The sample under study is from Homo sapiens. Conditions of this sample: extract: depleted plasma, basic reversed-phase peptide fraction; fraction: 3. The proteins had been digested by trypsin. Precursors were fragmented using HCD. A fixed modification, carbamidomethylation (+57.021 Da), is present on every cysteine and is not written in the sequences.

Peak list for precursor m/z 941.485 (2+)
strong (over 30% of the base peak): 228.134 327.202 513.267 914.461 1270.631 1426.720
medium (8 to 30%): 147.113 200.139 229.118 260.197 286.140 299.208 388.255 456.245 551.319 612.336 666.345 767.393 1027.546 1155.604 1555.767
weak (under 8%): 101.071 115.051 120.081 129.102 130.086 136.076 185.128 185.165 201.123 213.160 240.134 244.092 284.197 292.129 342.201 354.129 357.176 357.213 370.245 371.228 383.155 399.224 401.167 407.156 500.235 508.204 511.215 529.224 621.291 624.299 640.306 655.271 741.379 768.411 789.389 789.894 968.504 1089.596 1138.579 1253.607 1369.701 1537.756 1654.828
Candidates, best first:
#1 (carb)-ALVEGVDQLFTDYQIK 0.99
Modifications: carbamylation on the N-terminus
Molecular formula: C85H132N20O28
Calculated mass: 1880.9520 Da
Matched intensity: 93%
Protein: Complement C5 (C5, P01031)
Protein positions: 1441-1456
Residues whose order the peaks leave open: none
Annotation: Q immonium 101.071 | b1 115.051 | F immonium 120.081 | y1-H2O 129.102 | y1-NH3 130.086 | Y immonium 136.076 | y1 147.113 | internal LV-CO 185.165 | a2 200.139 | internal VE-CO 201.123 | internal LV 213.160 | b2 228.134 | internal VE 229.118 | internal DQ 244.092 | y2 260.197 | internal VEG 286.140 | internal YQ 292.129 | a3 299.208 | b3 327.202 | internal LVE 342.201 | internal DQL 357.176 | y3-H2O 370.245 | y3-NH3 371.228 | y3 388.255 | internal LVEG 399.224 | internal EGVD 401.167 | internal DYQ 407.156 | b4 456.245 | internal TDYQ 508.204 | b5 513.267 | y4 551.319 | b6 612.336 | y5 666.345 | y6 767.393 | y7 914.461 | b9 968.504 | y8 1027.546 | y9-NH3 1138.579 | y9 1155.604 | y10-NH3 1253.607 | y10 1270.631 | y11 1369.701 | y12 1426.720 | y13-H2O 1537.756 | y13 1555.767 | y14 1654.828